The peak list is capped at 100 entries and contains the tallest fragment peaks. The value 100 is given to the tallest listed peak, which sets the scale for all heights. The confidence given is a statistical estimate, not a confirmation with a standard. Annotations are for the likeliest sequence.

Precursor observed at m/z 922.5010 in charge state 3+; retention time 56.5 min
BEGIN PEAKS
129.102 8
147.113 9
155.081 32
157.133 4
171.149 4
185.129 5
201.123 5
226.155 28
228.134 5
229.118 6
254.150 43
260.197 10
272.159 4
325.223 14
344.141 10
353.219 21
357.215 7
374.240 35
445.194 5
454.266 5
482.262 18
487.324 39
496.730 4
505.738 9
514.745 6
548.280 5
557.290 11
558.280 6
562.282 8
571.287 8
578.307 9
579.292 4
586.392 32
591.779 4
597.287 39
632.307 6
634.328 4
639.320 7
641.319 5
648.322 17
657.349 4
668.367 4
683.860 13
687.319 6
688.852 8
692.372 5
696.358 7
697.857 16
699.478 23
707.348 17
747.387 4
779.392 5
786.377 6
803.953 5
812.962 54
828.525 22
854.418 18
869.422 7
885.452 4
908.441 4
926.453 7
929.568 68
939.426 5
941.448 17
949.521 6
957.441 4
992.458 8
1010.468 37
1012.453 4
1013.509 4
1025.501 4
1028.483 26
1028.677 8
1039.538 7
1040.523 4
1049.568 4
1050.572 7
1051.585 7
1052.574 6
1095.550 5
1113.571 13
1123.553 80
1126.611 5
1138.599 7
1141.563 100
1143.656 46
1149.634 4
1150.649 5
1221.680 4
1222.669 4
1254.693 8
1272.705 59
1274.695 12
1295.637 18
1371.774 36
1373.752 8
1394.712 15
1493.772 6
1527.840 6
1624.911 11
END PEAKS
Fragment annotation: 147.113 = y(1) | 260.197 = y(2) | 374.240 = y(3) | 487.324 = y(4) | 586.392 = y(5) | 699.478 = y(6) | 828.525 = y(7) | 929.568 = y(8) | 1143.656 = y(10) | 1272.705 = y(11) | 1371.774 = y(12) | 1624.911 = y(15) | 812.962 = y(15) 2+ | 185.129 = b(2) | 578.307 = b(6) | 707.348 = b(7) | 854.418 = b(8) | 941.448 = b(9) | 1028.483 = b(10) | 514.745 = b(10) 2+ | 1141.563 = b(11) | 571.287 = b(11) 2+ | 1295.637 = b(13) | 648.322 = b(13) 2+ | 1394.712 = b(14) | 697.857 = b(14) 2+ | 1493.772 = b(15) | 747.387 = b(15) 2+ | 869.422 = b(17) 2+ | 129.102 = y(1)-H2O | 357.215 = y(3)-NH3 | 1254.693 = y(11)-H2O | 803.953 = y(15)-H2O 2+ | 1010.468 = b(10)-H2O | 505.738 = b(10)-H2O 2+ | 1123.553 = b(11)-H2O | 562.282 = b(11)-H2O 2+ | 639.320 = b(13)-H2O 2+ | 688.852 = b(14)-H2O 2+ | 1025.501 = b(20)-NH3 2+ | 157.133 = a(2) | 1113.571 = a(11) | 155.081 = internal PG | 201.123 = internal SL | 228.134 = internal LN | 229.118 = internal VE | 254.150 = internal PGV | 353.219 = internal PGVV | 445.194 = internal EDVT | 482.262 = internal PGVVE | 597.287 = internal PGVVED
Rank 1: IAGAQHEFSSLPGVVEDVTEIVLNLK
Certainty: confident
Calculated mass: 2764.4647 Da | Precursor error: +5.9 ppm | Intensity explained: 78% | Observed mass: 2764.481 Da | Residues the ladder does not order: I1-A2, G3-H6, P12-G13

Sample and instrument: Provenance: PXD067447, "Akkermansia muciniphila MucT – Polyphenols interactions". Organism(s): Akkermansia muciniphila ATCC BAA-835. Experimental condition: strain: MucT (ATCC BAA-835); material: cells; medium: basal medium; treatment: vehicle control; time: 21 h. The protein sample was treated with trypsin for digestion. MS/MS on Orbitrap Exploris 480, fragmentation by HCD.